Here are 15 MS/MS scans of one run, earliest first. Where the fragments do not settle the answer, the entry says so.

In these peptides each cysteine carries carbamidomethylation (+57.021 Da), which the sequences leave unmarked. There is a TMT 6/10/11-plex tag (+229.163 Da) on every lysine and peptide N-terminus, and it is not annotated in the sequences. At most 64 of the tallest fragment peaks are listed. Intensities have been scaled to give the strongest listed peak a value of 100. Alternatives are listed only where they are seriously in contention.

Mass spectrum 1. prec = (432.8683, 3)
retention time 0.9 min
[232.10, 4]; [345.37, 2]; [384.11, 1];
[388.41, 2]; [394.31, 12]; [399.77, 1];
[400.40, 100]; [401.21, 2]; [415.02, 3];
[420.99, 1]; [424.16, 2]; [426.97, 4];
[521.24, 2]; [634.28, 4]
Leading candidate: AASGSGS[Phospho]THGR [15%]; AAS[Phospho]GSGSTHGR [15%]; AASGS[Phospho]GSTHGR [15%]; AASGSGST[Phospho]HGR [10%]
These differ only in where the modification sits.
Measured neutral mass: 1295.583 Da
Annotated peaks for the leading candidate:
m/z 232.10: y2
m/z 400.40: prec-H3PO4(3+)
m/z 426.97: prec-H2O(3+)

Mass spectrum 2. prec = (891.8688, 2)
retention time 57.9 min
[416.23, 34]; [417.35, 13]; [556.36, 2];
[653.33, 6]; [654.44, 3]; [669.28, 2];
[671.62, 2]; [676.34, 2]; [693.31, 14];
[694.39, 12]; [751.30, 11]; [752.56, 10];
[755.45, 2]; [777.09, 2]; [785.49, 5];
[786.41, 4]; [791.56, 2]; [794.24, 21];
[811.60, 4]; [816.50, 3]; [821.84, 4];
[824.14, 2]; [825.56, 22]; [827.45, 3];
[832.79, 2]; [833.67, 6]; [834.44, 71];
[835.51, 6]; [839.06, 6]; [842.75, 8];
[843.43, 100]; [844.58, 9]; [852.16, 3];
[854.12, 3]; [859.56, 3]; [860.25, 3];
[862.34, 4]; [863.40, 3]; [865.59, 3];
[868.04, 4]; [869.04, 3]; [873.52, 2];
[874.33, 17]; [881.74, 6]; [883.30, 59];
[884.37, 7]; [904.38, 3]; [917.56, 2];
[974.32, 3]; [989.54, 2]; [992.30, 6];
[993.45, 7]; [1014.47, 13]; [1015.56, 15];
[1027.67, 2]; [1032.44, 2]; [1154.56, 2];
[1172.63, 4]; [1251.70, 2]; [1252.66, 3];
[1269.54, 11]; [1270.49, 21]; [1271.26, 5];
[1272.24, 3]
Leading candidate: SGYSS[Phospho]PGSPGT[Phospho]PGSR [60%]; SGYS[Phospho]SPGSPGT[Phospho]PGSR [20%]; SGYSSPGS[Phospho]PGT[Phospho]PGSR [5%]
These differ only in where the modification sits.
Protein: Microtubule-associated protein tau (Mapt, P10637)
Measured neutral mass: 1781.723 Da
Annotated peaks for the leading candidate:
m/z 416.23: y4
m/z 417.35: y4+i
m/z 556.36: y6-H3PO4
m/z 653.33: y7-H3PO4
m/z 693.31: b5-H3PO4
m/z 751.30: y7
m/z 842.75: prec-H3PO4(2+)
m/z 883.30: prec-H2O(2+)
m/z 974.32: y10-H2O
m/z 992.30: y10
m/z 1014.47: b8-H2O
m/z 1032.44: b8
m/z 1269.54: b11-H3PO4

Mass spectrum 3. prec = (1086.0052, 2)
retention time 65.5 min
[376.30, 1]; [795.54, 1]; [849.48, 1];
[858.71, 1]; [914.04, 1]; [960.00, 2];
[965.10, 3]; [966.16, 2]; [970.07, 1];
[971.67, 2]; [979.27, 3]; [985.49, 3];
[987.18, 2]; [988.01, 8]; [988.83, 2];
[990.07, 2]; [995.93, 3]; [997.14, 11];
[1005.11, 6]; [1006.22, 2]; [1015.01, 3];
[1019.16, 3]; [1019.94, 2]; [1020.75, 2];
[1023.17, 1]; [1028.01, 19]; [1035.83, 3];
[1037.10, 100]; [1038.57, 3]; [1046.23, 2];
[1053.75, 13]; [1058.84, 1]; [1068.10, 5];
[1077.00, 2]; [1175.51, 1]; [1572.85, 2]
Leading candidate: TST[Phospho]PVRS[Phospho]PGGSTMM[Oxidation]K [20%]; TST[Phospho]PVRSPGGS[Phospho]TMM[Oxidation]K [15%]; TST[Phospho]PVRSPGGST[Phospho]MM[Oxidation]K [10%]; TS[Phospho]TPVRS[Phospho]PGGSTMM[Oxidation]K [10%]
These differ only in where the modification sits.
Measured neutral mass: 2169.996 Da
Annotated peaks for the leading candidate:
m/z 376.30: y1
m/z 1020.75: b7-H3PO4
m/z 1037.10: prec-H3PO4(2+)
m/z 1053.75: y8
m/z 1077.00: prec-H2O(2+)

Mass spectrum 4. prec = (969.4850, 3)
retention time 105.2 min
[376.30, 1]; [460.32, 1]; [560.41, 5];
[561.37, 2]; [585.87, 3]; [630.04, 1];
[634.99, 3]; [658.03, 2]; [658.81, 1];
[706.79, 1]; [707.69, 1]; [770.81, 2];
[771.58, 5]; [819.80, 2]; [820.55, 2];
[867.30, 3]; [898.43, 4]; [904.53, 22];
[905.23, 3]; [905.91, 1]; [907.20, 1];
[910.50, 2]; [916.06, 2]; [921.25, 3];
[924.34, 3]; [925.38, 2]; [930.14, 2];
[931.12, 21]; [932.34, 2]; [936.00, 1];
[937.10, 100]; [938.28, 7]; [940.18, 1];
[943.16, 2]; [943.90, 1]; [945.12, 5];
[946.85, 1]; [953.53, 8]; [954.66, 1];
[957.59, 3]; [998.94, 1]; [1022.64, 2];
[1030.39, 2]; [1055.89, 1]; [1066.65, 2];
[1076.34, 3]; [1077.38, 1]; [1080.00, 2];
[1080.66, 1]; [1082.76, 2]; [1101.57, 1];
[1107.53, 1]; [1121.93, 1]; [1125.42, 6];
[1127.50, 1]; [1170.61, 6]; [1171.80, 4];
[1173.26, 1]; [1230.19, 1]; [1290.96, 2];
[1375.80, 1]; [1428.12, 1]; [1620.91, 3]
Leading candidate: TESVTSGPLS[Phospho]PEGSPSKS[Phospho]PSK [45%]; TESVTSGPLS[Phospho]PEGS[Phospho]PSKSPSK [30%]; TESVTSGPLS[Phospho]PEGSPS[Phospho]KSPSK [5%]
These differ only in where the modification sits.
Measured neutral mass: 2905.433 Da
Annotated peaks for the leading candidate:
m/z 560.41: y3
m/z 561.37: y3+i
m/z 658.03: y9-H3PO4(2+)
m/z 937.10: prec-H3PO4(3+)
m/z 1125.42: b18-H3PO4(2+)

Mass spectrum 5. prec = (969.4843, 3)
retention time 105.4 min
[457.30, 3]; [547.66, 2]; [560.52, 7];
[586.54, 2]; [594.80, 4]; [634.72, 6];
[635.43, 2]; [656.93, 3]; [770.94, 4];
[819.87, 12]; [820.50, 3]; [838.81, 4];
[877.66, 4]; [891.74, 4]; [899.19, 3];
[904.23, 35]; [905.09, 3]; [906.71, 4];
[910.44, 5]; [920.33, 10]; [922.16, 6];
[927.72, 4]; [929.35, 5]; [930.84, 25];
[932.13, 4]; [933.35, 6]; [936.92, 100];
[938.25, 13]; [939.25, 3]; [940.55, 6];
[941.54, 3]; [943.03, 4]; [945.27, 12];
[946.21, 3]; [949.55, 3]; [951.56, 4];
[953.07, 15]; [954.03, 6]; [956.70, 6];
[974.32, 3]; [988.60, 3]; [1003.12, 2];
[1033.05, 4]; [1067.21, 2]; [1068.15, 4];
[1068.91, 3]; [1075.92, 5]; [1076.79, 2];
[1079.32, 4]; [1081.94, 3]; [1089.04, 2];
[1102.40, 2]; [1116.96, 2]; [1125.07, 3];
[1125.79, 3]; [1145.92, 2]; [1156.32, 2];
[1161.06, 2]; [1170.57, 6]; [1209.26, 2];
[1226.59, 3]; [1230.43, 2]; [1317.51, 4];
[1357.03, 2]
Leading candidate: TESVTSGPLS[Phospho]PEGS[Phospho]PSKSPSK [30%]; TESVTSGPLSPEGS[Phospho]PSKS[Phospho]PSK [20%]; TESVTSGPLS[Phospho]PEGSPSKS[Phospho]PSK [20%]
These differ only in where the modification sits.
Measured neutral mass: 2905.431 Da
Annotated peaks for the leading candidate:
m/z 819.87: y11(2+)
m/z 936.92: prec-H3PO4(3+)
m/z 988.60: b8
m/z 1125.07: b18-H3PO4(2+)
m/z 1170.57: b10-H3PO4

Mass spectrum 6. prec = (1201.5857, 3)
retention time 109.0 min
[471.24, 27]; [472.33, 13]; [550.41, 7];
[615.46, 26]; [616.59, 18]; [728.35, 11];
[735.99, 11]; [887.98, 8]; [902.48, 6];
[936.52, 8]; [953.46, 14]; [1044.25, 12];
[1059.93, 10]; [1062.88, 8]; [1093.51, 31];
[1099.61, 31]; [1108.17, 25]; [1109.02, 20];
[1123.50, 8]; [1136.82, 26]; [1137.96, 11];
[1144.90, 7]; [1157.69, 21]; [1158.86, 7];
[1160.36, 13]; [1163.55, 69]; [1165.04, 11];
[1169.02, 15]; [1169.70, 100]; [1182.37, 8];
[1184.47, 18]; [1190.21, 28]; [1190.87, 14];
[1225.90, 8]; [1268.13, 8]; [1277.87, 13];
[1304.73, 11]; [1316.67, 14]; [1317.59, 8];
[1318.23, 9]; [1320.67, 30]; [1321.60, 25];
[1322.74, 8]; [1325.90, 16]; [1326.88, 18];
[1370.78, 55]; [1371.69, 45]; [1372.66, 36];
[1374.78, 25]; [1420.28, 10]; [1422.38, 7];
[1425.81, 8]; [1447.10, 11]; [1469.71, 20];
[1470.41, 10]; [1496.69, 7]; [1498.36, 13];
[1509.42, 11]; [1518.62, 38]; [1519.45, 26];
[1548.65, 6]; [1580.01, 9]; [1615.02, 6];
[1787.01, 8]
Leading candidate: SAT[Phospho]PATDGRAT[Phospho]PATEESTVPATQSSALPAAK [20%]; SAT[Phospho]PATDGRATPATEESTVPATQSS[Phospho]ALPAAK [15%]; SAT[Phospho]PATDGRATPATEESTVPATQS[Phospho]SALPAAK [10%]; SAT[Phospho]PATDGRATPATEES[Phospho]TVPATQSSALPAAK [5%]
These differ only in where the modification sits.
Measured neutral mass: 3601.735 Da
Annotated peaks for the leading candidate:
m/z 471.24: b3-H3PO4
m/z 615.46: y4
m/z 728.35: y5
m/z 953.46: b7
m/z 1093.51: y20(2+)
m/z 1108.17: b19-H2O(2+)
m/z 1169.02: prec-H3PO4(3+)
m/z 1316.67: y24-H2O(2+)
m/z 1320.67: b11-H3PO4
m/z 1321.60: b11-H3PO4+i
m/z 1325.90: y24(2+)
m/z 1370.78: y12
m/z 1371.69: y12+i
m/z 1420.28: y27-H3PO4(2+)
m/z 1469.71: y13 or y27(2+)
m/z 1787.01: y16

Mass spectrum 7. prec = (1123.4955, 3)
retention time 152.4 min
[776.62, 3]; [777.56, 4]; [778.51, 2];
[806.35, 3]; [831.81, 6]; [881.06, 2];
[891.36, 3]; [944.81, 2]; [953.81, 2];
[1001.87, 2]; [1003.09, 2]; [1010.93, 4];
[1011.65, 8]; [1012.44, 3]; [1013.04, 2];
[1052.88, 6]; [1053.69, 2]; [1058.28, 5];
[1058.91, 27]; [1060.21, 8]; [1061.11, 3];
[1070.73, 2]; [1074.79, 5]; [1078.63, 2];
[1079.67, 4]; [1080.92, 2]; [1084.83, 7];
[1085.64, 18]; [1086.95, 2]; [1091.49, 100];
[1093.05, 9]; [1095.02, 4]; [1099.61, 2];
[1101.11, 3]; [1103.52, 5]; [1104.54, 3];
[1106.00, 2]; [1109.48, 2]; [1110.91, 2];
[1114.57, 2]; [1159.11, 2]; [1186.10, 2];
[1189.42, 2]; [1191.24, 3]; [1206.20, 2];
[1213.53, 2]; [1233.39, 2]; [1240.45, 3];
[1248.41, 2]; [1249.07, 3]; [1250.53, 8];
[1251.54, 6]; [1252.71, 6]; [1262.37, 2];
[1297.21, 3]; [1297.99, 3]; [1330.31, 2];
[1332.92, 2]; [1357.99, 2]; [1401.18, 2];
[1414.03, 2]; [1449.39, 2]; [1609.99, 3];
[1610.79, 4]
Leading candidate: MGQAGS[Phospho]TISNS[Phospho]HAQPFDFPDDSQNAK [15%]; MGQAGS[Phospho]TIS[Phospho]NSHAQPFDFPDDSQNAK [15%]; MGQAGSTIS[Phospho]NS[Phospho]HAQPFDFPDDSQNAK [10%]; MGQAGST[Phospho]ISNS[Phospho]HAQPFDFPDDSQNAK [10%]
These differ only in where the modification sits.
Measured neutral mass: 3367.465 Da
Annotated peaks for the leading candidate:
m/z 776.62: y5
m/z 891.36: y6
m/z 1010.93: b17-H3PO4(2+)
m/z 1085.64: y8-H2O
m/z 1103.52: y8
m/z 1104.54: y8+i
m/z 1250.53: y9
m/z 1251.54: y9+i
m/z 1297.21: b21(2+)

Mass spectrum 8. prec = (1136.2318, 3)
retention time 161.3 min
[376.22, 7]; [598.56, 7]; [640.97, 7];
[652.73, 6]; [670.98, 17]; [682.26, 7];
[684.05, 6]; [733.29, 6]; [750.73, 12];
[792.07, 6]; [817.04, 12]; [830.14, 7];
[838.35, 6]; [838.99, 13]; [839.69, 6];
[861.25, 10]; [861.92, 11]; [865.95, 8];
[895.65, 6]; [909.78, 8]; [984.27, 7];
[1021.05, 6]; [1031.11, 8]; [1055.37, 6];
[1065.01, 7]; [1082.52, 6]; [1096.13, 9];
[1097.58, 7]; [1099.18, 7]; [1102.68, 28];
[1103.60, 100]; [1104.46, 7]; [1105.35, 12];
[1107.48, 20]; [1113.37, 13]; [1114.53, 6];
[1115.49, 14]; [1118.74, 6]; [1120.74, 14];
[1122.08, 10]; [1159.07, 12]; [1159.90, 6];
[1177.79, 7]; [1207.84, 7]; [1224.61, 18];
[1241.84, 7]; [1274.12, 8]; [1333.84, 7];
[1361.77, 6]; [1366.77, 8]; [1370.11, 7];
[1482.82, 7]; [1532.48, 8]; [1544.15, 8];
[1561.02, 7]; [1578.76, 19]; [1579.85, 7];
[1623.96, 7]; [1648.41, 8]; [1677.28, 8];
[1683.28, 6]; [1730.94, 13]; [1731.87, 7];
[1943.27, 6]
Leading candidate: SPPVAMETASTGMAAVPDALDHS[Phospho]PSSTLK [85%]
Precursor error: +3.9 ppm
Backbone bonds with an ion: 6 of 28
Protein: Reticulon-1 (Rtn1, Q8K0T0)
Measured neutral mass: 3405.674 Da
Annotated peaks:
m/z 376.22: y1
m/z 640.97: y9(2+)
m/z 838.99: y13(2+)
m/z 839.69: y14-H3PO4(2+)
m/z 861.25: y6
m/z 865.95: b16(2+) or y23(3+)
m/z 909.78: y24(3+)
m/z 1103.60: prec-H3PO4(3+)
m/z 1113.37: b9
m/z 1114.53: b9+i
m/z 1224.61: b23-H3PO4(2+) or y22-H2O(2+)
m/z 1366.77: y11-H3PO4
m/z 1578.76: y13-H3PO4
m/z 1730.94: b16
m/z 1731.87: b16+i

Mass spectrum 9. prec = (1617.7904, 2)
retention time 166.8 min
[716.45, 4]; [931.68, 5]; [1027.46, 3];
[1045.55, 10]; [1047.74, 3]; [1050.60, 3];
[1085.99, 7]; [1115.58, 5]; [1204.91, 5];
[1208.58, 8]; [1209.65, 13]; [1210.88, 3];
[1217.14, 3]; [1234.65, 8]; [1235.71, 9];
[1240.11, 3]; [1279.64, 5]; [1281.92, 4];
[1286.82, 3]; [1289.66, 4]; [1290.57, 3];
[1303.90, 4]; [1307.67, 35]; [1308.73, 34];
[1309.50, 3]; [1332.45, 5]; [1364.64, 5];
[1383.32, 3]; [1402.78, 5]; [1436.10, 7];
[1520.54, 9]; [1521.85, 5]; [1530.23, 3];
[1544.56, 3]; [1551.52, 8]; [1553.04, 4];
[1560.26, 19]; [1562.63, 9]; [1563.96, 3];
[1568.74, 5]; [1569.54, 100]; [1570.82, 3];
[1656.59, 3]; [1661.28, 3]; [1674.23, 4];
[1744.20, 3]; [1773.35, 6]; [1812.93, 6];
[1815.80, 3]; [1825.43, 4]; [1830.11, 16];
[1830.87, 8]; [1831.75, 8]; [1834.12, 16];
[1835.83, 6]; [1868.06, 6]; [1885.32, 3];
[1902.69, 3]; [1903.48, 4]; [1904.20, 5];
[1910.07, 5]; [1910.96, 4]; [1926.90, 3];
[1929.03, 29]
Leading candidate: TEATQGLDYVPSAGTIS[Phospho]PTSSLEEDK [80%]; TEATQGLDYVPSAGTISPTSS[Phospho]LEEDK [5%]
These differ only in where the modification sits.
Protein: Microtubule-associated protein 1A (Map1a, Q9QYR6)
Measured neutral mass: 3233.566 Da
Annotated peaks for the leading candidate:
m/z 1027.46: b8-H2O
m/z 1045.55: b8
m/z 1208.58: b9
m/z 1209.65: y20(2+)
m/z 1234.65: y9
m/z 1279.64: a10
m/z 1289.66: b10-H2O
m/z 1307.67: b10
m/z 1308.73: b10+i
m/z 1562.63: b13
m/z 1812.93: y15-H2O
m/z 1830.11: y16-H3PO4
m/z 1834.12: b16
m/z 1929.03: y17-H3PO4

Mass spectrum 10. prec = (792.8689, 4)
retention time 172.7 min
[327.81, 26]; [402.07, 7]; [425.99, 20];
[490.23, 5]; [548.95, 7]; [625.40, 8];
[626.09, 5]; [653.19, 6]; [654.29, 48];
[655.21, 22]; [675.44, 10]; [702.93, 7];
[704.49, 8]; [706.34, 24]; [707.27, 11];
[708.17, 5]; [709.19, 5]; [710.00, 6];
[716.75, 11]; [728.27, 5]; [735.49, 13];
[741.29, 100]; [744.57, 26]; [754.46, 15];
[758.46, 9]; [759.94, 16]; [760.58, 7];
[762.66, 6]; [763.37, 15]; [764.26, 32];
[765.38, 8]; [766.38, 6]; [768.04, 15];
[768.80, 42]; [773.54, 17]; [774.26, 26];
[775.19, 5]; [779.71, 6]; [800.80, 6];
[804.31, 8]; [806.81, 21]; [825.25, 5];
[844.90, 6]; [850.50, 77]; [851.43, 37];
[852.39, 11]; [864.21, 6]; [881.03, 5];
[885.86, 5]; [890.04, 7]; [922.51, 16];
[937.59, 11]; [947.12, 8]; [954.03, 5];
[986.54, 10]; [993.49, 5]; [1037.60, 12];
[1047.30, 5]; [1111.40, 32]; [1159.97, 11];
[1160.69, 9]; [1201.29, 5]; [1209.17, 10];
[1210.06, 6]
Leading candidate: TYET[Phospho]PPPS[Phospho]PGLDPTFSNQPVPPDAVR [70%]; T[Phospho]YETPPPS[Phospho]PGLDPTFSNQPVPPDAVR [15%]
These differ only in where the modification sits.
Protein: MAGUK p55 subfamily member 2 (Mpp2, Q9WV34)
Measured neutral mass: 3167.446 Da
Annotated peaks for the leading candidate:
m/z 327.81: y6(2+)
m/z 425.99: y8(2+)
m/z 654.29: y6
m/z 655.21: y6+i
m/z 706.34: b4-H3PO4
m/z 707.27: b4-H3PO4+i
m/z 735.49: y7-H2O
m/z 763.37: y14(2+)
m/z 768.80: prec-H3PO4(4+)
m/z 804.31: b4
m/z 850.50: y8
m/z 851.43: y8+i
m/z 954.03: y18(2+)
m/z 986.54: b15-H2O(2+)
m/z 1037.60: y19(2+)
m/z 1111.40: b18-H3PO4(2+)
m/z 1159.97: b18(2+) or b19-H3PO4(2+)

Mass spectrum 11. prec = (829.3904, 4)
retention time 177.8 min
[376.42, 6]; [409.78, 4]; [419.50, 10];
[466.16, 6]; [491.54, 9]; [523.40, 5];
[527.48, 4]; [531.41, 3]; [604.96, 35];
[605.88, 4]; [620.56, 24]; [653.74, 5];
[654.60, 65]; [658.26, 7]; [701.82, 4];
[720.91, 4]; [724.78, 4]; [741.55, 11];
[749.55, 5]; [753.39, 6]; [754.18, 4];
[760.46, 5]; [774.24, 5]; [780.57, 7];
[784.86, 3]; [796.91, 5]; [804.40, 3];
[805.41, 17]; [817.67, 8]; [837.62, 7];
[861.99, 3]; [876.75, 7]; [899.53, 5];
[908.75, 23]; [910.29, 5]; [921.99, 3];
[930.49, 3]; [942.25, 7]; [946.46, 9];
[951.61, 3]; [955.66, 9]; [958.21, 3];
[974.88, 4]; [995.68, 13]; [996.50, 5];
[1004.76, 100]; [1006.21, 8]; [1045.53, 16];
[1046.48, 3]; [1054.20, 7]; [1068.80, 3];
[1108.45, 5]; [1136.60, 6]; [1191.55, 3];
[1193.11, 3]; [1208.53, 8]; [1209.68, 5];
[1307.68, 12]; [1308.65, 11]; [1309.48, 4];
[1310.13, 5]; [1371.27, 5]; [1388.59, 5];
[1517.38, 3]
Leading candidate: TEATQGLDYVPSAGTIS[Phospho]PTSS[Phospho]LEEDK [25%]; TEATQGLDYVPSAGTIS[Phospho]PTS[Phospho]SLEEDK [20%]; TEATQGLDYVPSAGT[Phospho]IS[Phospho]PTSSLEEDK [10%]; TEATQGLDYVPSAGTIS[Phospho]PT[Phospho]SSLEEDK [10%]
These differ only in where the modification sits.
Measured neutral mass: 3313.532 Da
Annotated peaks for the leading candidate:
m/z 376.42: y1
m/z 491.54: y2
m/z 531.41: b3
m/z 604.96: b9(2+)
m/z 620.56: y3
m/z 654.60: b10(2+)
m/z 741.55: y10(2+)
m/z 749.55: y4
m/z 760.46: b5
m/z 817.67: b6
m/z 908.75: b16-H2O(2+)
m/z 930.49: b7
m/z 955.66: y16-H3PO4(2+)
m/z 995.68: y16-H2O(2+)
m/z 1004.76: y16(2+)
m/z 1045.53: b8
m/z 1046.48: b8+i
m/z 1054.20: y17(2+)
m/z 1193.11: y19(2+)
m/z 1307.68: b10
m/z 1308.65: b10+i

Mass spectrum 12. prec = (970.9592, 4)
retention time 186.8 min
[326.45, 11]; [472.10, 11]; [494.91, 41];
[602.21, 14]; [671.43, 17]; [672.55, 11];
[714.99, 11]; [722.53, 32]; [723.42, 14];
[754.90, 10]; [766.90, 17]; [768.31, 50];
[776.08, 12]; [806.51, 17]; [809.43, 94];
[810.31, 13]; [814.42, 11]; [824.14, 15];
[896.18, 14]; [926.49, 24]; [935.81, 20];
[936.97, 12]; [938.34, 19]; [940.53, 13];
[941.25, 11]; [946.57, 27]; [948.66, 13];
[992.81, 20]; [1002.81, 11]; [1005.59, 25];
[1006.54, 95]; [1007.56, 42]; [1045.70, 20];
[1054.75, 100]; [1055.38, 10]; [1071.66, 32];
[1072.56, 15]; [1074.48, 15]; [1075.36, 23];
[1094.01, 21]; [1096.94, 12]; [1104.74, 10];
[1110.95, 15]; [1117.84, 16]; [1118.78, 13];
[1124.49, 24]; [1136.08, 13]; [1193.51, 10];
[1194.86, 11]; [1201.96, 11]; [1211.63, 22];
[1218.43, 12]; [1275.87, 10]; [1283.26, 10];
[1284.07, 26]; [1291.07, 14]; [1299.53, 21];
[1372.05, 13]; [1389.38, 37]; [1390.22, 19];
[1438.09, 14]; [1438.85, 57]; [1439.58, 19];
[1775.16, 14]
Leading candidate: SSPGLYTAPVQDSLQPTAVS[Phospho]PTYSSDISPVS[Phospho]PSR [55%]; SSPGLYTAPVQDSLQPTAVS[Phospho]PTYSSDISPVSPS[Phospho]R [15%]
These differ only in where the modification sits.
Measured neutral mass: 3879.808 Da
Annotated peaks for the leading candidate:
m/z 671.43: b5
m/z 722.53: y6
m/z 723.42: y6+i
m/z 806.51: a6
m/z 809.43: y7
m/z 810.31: y7+i
m/z 1045.70: y19-H2O(2+)
m/z 1054.75: y19(2+)
m/z 1071.66: b19(2+)
m/z 1124.49: y10
m/z 1193.51: y11-H2O
m/z 1194.86: b21-H2O(2+)
m/z 1211.63: y11
m/z 1218.43: y22(2+)
m/z 1389.38: y26-H3PO4(2+) or y25(2+)
m/z 1438.09: y26(2+)

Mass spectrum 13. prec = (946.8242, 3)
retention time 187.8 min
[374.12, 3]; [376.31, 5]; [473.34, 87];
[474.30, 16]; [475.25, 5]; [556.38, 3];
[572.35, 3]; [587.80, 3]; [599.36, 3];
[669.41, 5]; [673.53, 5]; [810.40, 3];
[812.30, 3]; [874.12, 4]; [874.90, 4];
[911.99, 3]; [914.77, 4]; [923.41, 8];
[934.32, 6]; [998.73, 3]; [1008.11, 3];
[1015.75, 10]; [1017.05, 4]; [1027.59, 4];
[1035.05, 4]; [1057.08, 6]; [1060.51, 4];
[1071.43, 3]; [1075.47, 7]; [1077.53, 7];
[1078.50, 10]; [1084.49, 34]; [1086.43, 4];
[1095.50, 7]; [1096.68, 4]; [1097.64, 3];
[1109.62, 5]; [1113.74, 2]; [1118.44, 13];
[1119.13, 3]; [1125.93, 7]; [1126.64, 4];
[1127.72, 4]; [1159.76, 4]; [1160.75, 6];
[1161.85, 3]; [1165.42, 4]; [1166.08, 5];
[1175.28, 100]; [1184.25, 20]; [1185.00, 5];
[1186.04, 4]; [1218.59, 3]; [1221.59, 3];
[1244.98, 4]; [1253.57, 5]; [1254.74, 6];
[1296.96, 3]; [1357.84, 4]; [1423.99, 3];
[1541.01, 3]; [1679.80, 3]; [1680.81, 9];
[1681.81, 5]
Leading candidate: SAPSS[Phospho]APSTPLSTDAPEFLSIPK [50%]; SAPSSAPSTPLS[Phospho]TDAPEFLSIPK [10%]; SAPSSAPST[Phospho]PLSTDAPEFLSIPK [10%]; SAPS[Phospho]SAPSTPLSTDAPEFLSIPK [5%]
These differ only in where the modification sits.
Measured neutral mass: 2837.451 Da
Annotated peaks for the leading candidate:
m/z 376.31: y1
m/z 473.34: y2
m/z 474.30: y2+i
m/z 572.35: b4
m/z 810.40: b6
m/z 923.41: y15(2+)
m/z 1077.53: b9-H2O
m/z 1078.50: b20-H3PO4(2+) or b9-NH3
m/z 1095.50: b9
m/z 1096.68: b9+i
m/z 1118.44: b20-H2O(2+) or b20-NH3(2+)
m/z 1159.76: y8
m/z 1679.80: b15

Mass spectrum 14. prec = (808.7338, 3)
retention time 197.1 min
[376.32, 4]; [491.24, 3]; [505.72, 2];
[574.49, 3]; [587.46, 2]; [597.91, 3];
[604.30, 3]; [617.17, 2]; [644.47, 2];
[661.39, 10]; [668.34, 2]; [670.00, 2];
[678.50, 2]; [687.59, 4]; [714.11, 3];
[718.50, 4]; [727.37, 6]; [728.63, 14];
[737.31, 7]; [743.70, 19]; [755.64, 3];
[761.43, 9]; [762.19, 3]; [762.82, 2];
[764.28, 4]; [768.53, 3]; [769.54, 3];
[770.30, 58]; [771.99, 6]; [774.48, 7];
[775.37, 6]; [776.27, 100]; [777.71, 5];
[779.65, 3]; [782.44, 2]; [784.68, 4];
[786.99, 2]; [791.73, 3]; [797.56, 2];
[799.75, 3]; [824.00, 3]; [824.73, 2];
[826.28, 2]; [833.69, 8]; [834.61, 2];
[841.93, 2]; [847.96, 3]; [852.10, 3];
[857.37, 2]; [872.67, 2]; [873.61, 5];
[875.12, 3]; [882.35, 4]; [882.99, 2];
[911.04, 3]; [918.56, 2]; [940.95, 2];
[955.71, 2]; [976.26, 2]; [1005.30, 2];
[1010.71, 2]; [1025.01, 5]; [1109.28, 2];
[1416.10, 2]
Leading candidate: SLS[Phospho]TSGES[Phospho]LYHVLGLDK [25%]; SLSTS[Phospho]GES[Phospho]LYHVLGLDK [15%]; SLST[Phospho]SGES[Phospho]LYHVLGLDK [10%]; SLS[Phospho]T[Phospho]SGESLYHVLGLDK [10%]
These differ only in where the modification sits.
Measured neutral mass: 2423.180 Da
Annotated peaks for the leading candidate:
m/z 376.32: y1
m/z 491.24: y2
m/z 661.39: y4
m/z 678.50: y10-H3PO4(2+)
m/z 774.48: y5
m/z 776.27: prec-H3PO4(3+)
m/z 833.69: b13-H3PO4(2+)
m/z 882.35: b13(2+)
m/z 911.04: b14(2+)
m/z 976.26: b16-H3PO4(2+)
m/z 1025.01: b16(2+)

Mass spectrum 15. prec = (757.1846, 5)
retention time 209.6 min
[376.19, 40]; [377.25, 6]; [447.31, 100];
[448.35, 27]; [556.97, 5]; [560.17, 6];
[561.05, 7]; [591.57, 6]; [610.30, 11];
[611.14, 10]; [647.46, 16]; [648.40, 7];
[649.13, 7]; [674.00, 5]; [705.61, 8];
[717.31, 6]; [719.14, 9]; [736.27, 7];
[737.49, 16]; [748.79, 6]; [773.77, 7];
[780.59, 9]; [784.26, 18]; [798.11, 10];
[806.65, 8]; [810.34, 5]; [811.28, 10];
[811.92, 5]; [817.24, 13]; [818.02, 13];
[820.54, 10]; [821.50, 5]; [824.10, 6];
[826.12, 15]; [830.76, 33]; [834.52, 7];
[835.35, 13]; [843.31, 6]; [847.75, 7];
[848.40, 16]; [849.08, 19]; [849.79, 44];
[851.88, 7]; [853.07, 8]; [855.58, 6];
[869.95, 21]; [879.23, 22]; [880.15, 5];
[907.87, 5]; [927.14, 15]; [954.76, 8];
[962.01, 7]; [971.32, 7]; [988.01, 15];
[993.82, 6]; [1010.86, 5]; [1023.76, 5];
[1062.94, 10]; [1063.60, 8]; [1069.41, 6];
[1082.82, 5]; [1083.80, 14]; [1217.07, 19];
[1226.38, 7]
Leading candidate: HLSNVSSTGSIDMVDS[Phospho]PQLATLADEVSASLAK [25%]; HLSNVSSTGS[Phospho]IDMVDSPQLATLADEVSASLAK [20%]; HLSNVSSTGSIDMVDSPQLATLADEVS[Phospho]ASLAK [15%]; HLSNVSS[Phospho]TGSIDMVDSPQLATLADEVSASLAK [5%]
These differ only in where the modification sits.
Measured neutral mass: 3780.887 Da
Annotated peaks for the leading candidate:
m/z 376.19: y1
m/z 377.25: y1+i
m/z 447.31: y2
m/z 448.35: y2+i
m/z 556.97: b9(2+)
m/z 610.30: y10(2+)
m/z 647.46: y4
m/z 648.40: y4+i
m/z 780.59: b5
m/z 1062.94: y18(2+)

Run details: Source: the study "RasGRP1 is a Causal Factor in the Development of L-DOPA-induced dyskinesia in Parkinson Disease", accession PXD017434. Sample origin: Mus musculus. The study asks how striatal RasGRP1 contributes to L-DOPA-induced dyskinesia in a 6-hydroxydopamine lesioned mouse model of Parkinson disease. Striatum from wild type and RasGRP1 knockout mice treated with L-DOPA was analysed by TMT-labelled phosphoproteomics, with both genotypes multiplexed in each plex. Recorded for this sample: material: striatum; treatment: L-DOPA; extract: phosphopeptide enrichment (Fe-NTA). Enzyme used for proteolysis: trypsin. Instrument: Orbitrap Fusion, CID. Fragment m/z values are accurate only to about 0.5.